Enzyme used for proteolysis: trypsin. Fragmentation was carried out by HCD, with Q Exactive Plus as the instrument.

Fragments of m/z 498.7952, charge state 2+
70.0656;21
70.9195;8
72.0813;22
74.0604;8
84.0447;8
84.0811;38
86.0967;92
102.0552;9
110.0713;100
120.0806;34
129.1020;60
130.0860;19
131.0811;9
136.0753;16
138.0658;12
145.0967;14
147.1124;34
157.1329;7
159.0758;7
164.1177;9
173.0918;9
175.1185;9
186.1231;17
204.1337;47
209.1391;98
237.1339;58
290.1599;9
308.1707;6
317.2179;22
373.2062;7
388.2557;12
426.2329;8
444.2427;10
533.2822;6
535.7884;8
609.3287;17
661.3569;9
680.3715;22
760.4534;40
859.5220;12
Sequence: HVASTLALGK - 99%
Chemical formula: C44H77N13O13; Matched intensity: 79%; Backbone bonds with an ion: 7 of 9; Neutral mass: 995.576 Da; Residues the ladder does not order: S4-L6
Peak labels: 147.1124 [y1], 204.1337 [y2], 317.2179 [y3], 388.2557 [y4], 760.4534 [y8], 859.5220 [y9], 237.1339 [b2], 308.1707 [b3], 609.3287 [b6], 680.3715 [b7], 129.1020 [y1-H2O], 130.0860 [y1-NH3], 186.1231 [y2-H2O], 290.1599 [b3-H2O], 209.1391 [a2], 131.0811 [int(AS-CO)], 159.0758 [int(AS)], 373.2062 [int(ASTL)], 72.0813 [Imm-V], 74.0604 [Imm-T], 84.0811 [Imm-K-NH3], 86.0967 [Imm-L/I], 110.0713 [Imm-H]